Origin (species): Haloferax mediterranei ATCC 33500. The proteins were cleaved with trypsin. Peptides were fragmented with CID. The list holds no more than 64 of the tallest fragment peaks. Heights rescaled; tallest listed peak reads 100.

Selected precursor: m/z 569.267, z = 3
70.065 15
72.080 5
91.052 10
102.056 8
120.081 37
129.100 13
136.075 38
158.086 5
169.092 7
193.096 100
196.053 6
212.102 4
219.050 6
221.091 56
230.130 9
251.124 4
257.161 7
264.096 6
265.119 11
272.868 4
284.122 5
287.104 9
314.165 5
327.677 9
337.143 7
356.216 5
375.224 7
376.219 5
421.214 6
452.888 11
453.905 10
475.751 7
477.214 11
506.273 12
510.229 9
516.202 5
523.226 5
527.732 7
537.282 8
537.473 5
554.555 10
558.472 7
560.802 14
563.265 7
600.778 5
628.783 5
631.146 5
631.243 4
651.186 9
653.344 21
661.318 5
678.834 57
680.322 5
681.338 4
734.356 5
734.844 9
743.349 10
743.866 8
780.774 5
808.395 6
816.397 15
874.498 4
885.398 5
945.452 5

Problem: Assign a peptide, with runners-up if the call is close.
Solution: GYEPADKEYFMTVR (0.99)

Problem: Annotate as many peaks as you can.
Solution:
| m/z | ion |
|---|---|
| 70.065 | immonium P |
| 72.080 | immonium V |
| 102.056 | immonium E |
| 120.081 | immonium F |
| 136.075 | immonium Y |
| 193.096 | a2+ |
| 221.091 | b2+ |
| 257.161 | y2-NH3+ |
| 284.122 | internal-PAD |
| 452.888 | y11+++ |
| 506.273 | y4+ |
| 537.282 | y8++ |
| 563.265 | prec-H2O+++ |
| 653.344 | y5+ |
| 678.834 | y11++ |
| 734.356 | y12-H2O++ |
| 734.844 | y12-NH3++ |
| 743.349 | y12++ |
| 816.397 | y6+ |
| 945.452 | y7+ |